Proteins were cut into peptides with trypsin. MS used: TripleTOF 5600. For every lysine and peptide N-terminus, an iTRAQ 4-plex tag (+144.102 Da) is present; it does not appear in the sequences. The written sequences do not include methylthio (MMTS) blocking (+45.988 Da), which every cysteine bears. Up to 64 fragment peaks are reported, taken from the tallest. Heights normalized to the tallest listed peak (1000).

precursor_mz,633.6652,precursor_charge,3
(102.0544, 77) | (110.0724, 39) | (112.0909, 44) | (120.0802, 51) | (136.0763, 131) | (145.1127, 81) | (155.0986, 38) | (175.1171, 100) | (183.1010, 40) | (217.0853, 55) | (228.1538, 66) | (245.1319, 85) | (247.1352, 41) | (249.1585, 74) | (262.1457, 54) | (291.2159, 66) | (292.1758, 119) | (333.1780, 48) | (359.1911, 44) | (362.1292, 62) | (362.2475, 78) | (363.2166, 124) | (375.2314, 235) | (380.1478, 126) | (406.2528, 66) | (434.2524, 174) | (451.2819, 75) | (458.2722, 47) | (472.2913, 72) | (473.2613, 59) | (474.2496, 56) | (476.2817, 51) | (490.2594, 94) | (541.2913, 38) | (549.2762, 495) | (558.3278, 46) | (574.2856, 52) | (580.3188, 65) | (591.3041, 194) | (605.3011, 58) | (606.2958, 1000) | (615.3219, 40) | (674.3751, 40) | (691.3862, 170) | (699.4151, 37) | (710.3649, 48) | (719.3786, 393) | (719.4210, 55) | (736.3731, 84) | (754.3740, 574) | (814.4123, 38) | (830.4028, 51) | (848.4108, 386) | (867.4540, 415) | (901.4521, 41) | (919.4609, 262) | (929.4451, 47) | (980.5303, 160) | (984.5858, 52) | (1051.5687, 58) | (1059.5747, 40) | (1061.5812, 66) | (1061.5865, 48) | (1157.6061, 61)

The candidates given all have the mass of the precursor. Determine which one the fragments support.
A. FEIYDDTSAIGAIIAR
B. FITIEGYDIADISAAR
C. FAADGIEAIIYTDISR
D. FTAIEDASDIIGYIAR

C, FAADGIEAIIYTDISR.

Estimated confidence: firm
Ion assignments: 175.12 (y(1)), 262.15 (y(2)), 375.23 (y(3)), 490.26 (y(4)), 591.30 (y(5)), 754.37 (y(6)), 867.45 (y(7)), 980.53 (y(8)), 1051.57 (y(9)), 292.18 (b(1)), 363.22 (b(2)), 434.25 (b(3)), 549.28 (b(4)), 606.30 (b(5)), 719.38 (b(6)), 848.41 (b(7)), 919.46 (b(8)), 574.29 (y(5)-NH3), 830.40 (b(7)-H2O), 901.45 (b(8)-H2O), 406.25 (a(3)), 691.39 (a(6)), 102.05 (imm(E)), 120.08 (imm(F)), 136.08 (imm(Y))